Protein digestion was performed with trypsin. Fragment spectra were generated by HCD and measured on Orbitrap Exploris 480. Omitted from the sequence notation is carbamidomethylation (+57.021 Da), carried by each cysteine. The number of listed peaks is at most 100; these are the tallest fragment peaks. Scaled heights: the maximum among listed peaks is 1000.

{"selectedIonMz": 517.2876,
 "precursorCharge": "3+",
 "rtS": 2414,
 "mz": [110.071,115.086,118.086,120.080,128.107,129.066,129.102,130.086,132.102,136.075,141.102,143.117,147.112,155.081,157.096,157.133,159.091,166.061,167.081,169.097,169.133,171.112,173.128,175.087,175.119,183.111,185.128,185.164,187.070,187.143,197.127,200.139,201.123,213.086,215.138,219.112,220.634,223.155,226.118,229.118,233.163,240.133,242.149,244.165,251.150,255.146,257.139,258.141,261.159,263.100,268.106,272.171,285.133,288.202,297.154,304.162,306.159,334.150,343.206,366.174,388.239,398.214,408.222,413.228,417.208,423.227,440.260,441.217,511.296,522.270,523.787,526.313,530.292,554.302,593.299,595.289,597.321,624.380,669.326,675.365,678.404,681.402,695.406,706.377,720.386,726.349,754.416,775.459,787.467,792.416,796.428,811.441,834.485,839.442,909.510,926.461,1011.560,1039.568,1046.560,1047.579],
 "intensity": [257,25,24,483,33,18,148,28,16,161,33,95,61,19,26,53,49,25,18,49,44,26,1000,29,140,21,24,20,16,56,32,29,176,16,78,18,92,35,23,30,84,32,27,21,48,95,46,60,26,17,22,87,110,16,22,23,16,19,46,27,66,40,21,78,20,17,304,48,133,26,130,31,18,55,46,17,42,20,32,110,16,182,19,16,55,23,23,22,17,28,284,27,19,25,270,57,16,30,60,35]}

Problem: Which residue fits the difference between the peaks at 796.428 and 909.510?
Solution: A difference of 113.082 is observed; it matches leucine or isoleucine (L/I), residue mass 113.084.

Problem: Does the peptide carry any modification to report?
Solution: None.

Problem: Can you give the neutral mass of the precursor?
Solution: First m/z − 1.00728, then × 3: 1548.841 Da.

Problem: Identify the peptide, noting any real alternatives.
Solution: SLGVFHLDGIAPAPR 99%

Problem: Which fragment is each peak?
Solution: 175.12: y1 +R; 272.17: y2 +P; 343.21: y3 +A; 440.26: y4 +P; 220.63: y4(2+); 511.30: y5 +A; 624.38: y6 +I; 681.40: y7 +G; 796.43: y8 +D; 909.51: y9 +L; 1046.56: y10 +H; 523.79: y10(2+); 597.32: y11(2+) +F; 675.37: y13(2+) +GV; 201.12: b2 +SL; 258.14: b3 +G; 754.42: b7; 926.46: b9 +DG; 1039.57: b10 +I; 255.15: y2-NH3; 423.23: y4-NH3; 183.11: b2-H2O; 240.13: b3-H2O; 173.13: a2; 1011.56: a10; 129.10: int(GV-CO); 141.10: int(AP-CO); 143.12: int(LG-CO); 157.10: int(GV); 157.13: int(IA-CO); 169.10: int(AP); 171.11: int(LG); 185.13: int(IA); 223.16: int(HL-CO); 229.12: int(LD); 242.15: int(GIA); 251.15: int(HL); 257.14: int(FH-CO); 285.13: int(FH); 304.16: int(GVF); 366.17: int(HLD); 398.21: int(FHL); 110.07: imm(H); 120.08: imm(F)

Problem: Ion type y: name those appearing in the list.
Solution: y1, y2, y3, y4, y5, y6, y7, y8, y9, y10, y11 and y13.

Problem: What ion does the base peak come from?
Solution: That peak, m/z 173.128, is a2: the first 2 residues (SL), charge 1+, minus CO.

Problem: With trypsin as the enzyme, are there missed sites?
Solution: Missed cleavages: none.